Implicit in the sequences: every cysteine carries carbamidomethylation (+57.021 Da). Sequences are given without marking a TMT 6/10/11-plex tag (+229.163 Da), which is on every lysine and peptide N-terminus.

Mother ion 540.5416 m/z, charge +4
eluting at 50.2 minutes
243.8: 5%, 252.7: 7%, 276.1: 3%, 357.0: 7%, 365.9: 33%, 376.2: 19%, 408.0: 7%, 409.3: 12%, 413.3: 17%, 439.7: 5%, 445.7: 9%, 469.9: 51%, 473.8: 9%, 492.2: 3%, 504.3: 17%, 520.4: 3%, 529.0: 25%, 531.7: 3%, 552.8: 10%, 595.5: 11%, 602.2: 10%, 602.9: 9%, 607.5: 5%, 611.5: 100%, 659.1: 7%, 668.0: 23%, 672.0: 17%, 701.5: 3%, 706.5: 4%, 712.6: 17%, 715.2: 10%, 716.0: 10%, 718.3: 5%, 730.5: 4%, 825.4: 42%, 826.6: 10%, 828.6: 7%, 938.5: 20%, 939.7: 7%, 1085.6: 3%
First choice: DYFGLLFQESPEQK
Conf.: 0.99
Modifications: only the fixed ones
Monoisotopic mass: 2158.1352 Da
Precursor error: +1.0 ppm
Explained intensity: 79%
Cleavages seen: 8 of 13
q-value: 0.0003
Source protein: Band 4.1-like protein 2 (EPB41L2, O43491)
Organism: Homo sapiens
Neutral mass: 2158.137 Da
Order taken from the database: D1-L5, P11-E12
Fragment annotation: 611.5 (y8(2+)); 469.9 (b6(2+)); 825.4 (b5); 365.9 (y4(2+)); 529.0 (y7-H2O(2+)); 668.0 (y9(2+)); 938.5 (b6); 376.2 (y1); 712.6 (b4 or y4-H2O); 413.3 (b5(2+)); 504.3 (y2); 672.0 (b9(2+)); 409.3 (y5(2+)); 715.2 (b10(2+) or y10-H2O(2+)); 473.8 (y6(2+)); 939.7 (b6+i); 252.7 (y2(2+)); 828.6 (b12(2+)); 607.5 (b8(2+)); 730.5 (y4); 706.5 (b10-H2O(2+)); 1085.6 (b7)

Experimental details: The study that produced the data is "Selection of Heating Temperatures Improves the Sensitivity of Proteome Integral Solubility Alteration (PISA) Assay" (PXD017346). Sample: Homo sapiens. Lysates reduced (TCEP), alkylated (iodoacetamide), SP3 on-bead Lys-C/trypsin digestion, TMT labelling, pooling, high-pH reversed-phase fractionation into 24 fractions; LC-MS/MS with FAIMS on Orbitrap Fusion. Experimental condition: material: cell line lysate. The proteins had been digested by trypsin. Recorded with CID fragmentation (instrument: Orbitrap Fusion). Fragment masses are of low resolution, good to about 0.5 m/z.